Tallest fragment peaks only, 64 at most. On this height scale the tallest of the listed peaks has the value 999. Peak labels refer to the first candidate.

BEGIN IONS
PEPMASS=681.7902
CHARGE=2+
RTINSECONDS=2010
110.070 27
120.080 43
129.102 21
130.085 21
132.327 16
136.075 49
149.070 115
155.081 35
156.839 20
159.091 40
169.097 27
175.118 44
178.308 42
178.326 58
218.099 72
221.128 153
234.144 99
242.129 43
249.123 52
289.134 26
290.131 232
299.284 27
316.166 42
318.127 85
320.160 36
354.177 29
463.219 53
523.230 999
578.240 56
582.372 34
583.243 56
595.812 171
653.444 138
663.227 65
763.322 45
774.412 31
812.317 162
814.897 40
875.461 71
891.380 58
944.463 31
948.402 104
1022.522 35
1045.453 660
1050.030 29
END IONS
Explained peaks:
129.102 → y1-H2O
130.085 → y1-NH3
155.081 → int PG
159.091 → immonium W
234.144 → y2
290.131 → a2
318.127 → b2
463.219 → y5
523.230 → y12++
578.240 → y6
763.322 → y8
891.380 → y10
948.402 → y11
1045.453 → y12
Sequence: WMPGGANADGGDSK (very strong)
Modified residues: none
Theoretical neutral mass: 1361.5670 Da
Precursor error: -0.9 ppm
Share of listed intensity explained: 58%
Backbone bonds with an ion: 7 of 13
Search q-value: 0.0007
Measured neutral mass: 1361.566 Da
Order not fixed by the main ion series: W1-M2, G5-A6, N7-A8, G10-D12, S13-K14

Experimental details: The study covers Yarrowia lipolytica and Rhodotorula toruloides. Recorded for this sample: strain: IFO0880; material: cells; method: label-free data-dependent acquisition, Orbitrap Fusion Lumos. Protease for the digest: trypsin. Fragmentation mode: HCD.